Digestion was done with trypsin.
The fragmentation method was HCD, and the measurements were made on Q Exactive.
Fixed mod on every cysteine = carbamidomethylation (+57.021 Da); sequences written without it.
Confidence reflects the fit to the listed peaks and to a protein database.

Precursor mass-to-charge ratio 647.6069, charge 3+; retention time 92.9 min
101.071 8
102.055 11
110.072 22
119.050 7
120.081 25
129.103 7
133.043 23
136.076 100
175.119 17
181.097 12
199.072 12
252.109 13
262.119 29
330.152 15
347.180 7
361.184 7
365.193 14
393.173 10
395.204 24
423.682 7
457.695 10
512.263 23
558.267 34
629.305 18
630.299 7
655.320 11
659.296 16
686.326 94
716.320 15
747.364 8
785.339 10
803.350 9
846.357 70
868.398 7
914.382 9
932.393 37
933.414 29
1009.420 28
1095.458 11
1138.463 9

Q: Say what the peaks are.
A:
175.119 → y1 +R
395.204 → y3 +GY
558.267 → y4 +Y
629.305 → y5 +A
686.326 → y6 +G
846.357 → y7 +C
423.682 → y7^2+
1009.420 → y8 +Y
1138.463 → y9 +E
252.109 → b2 +HN
365.193 → b3 +L
512.263 → b4 +F
659.296 → b5 +M(ox)
330.152 → b5^2+
716.320 → b6 +G
803.350 → b7 +S
932.393 → b8 +E
1095.458 → b9 +Y
347.180 → b3-H2O
785.339 → b7-H2O
393.173 → b7-H2O^2+
868.398 → b8-CH4SO
914.382 → b8-H2O
457.695 → b8-H2O^2+
102.055 → E immonium
110.072 → H immonium
120.081 → F immonium
133.043 → C(cam) immonium
136.076 → Y immonium

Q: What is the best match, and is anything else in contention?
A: HNLFM(ox)GSEYCGAYGYR (0.99)

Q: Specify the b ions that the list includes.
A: b2, b3, b4, b5, b6, b7, b8 and b9.

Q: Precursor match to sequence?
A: The calculated m/z is 647.6067, so the error is +0.4 ppm.

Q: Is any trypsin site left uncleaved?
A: It has none.

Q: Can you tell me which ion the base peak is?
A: The ion Y immonium accounts for m/z 136.076: the immonium ion of tyrosine.